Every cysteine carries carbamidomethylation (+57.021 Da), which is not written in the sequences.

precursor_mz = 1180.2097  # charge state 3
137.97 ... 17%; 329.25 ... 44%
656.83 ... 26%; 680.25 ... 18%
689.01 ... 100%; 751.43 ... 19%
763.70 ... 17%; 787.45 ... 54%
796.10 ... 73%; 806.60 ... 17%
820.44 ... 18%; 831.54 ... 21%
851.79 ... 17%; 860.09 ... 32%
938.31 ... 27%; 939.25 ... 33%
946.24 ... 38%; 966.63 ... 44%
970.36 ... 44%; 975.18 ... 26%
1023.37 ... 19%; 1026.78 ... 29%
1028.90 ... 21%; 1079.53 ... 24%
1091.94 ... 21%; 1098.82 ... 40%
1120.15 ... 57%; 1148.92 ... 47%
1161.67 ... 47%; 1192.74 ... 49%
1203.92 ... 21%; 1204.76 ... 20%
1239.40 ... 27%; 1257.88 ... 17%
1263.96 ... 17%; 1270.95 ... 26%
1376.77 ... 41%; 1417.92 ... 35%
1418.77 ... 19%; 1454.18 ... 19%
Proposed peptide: YRPASSYNSPFFTTNSGAPVW[Oxidation]NNNSSM[Oxidation]TVGPR
Est. probability: 35%
Identified fragments:
y3 329.25
y7 763.70
y11 1192.74
y14^2 796.10
y15^2 831.54
y16^2 860.09
b9 1026.78
b11 1270.95
b12 1417.92
b18^2 975.18
b12+i 1418.77

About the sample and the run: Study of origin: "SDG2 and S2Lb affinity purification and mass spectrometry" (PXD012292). Source organism: Arabidopsis thaliana. Experimental condition: material: seedlings; time: 10 days old. Proteolysis was carried out with trypsin. For these measurements the instrument was Orbitrap Fusion. Fragment tolerance: 0.5 m/z.